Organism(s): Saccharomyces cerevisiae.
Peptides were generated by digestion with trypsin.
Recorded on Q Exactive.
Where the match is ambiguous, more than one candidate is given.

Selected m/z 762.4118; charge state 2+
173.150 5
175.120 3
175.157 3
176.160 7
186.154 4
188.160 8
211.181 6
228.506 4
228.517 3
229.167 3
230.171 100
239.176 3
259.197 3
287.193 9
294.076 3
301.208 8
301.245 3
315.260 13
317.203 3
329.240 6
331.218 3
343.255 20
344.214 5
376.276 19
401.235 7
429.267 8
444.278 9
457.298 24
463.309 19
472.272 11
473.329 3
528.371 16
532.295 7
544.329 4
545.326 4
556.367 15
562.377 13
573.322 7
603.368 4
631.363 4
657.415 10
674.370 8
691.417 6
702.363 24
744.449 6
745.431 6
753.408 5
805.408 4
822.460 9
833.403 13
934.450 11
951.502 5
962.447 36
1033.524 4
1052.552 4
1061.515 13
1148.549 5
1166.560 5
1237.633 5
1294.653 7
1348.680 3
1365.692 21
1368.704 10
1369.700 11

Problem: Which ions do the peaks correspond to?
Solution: 230.171 = whole tag, 259.197 = a1, 287.193 = b1, 344.214 = b2, 376.276 = y1, 401.235 = b3, 444.278 = a4, 463.309 = y2, 472.272 = b4, 545.326 = a5, 562.377 = y3, 573.322 = b5, 674.370 = a6, 691.417 = y4, 702.363 = b6, 753.408 = p-H2O 2+, 805.408 = a7, 822.460 = y5, 833.403 = b7, 934.450 = a8, 951.502 = y6, 962.447 = b8, 1033.524 = a9, 1052.552 = y7, 1061.515 = b9, 1148.549 = b10, 1237.633 = y10

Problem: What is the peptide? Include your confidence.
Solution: [TMT6plex]-GGGATEMEVSK[TMT6plex]
Match probability: 0.99
Lower-ranked matches: none in contention

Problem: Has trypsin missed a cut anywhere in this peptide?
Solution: Missed sites: 0.

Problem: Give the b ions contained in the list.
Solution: b1, b2, b3, b4, b5, b6, b7, b8, b9 and b10.

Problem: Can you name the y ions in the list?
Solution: y1, y2, y3, y4, y5, y6, y7 and y10.

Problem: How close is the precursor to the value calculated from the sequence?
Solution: Calculated m/z: 762.4106; error: +1.5 ppm.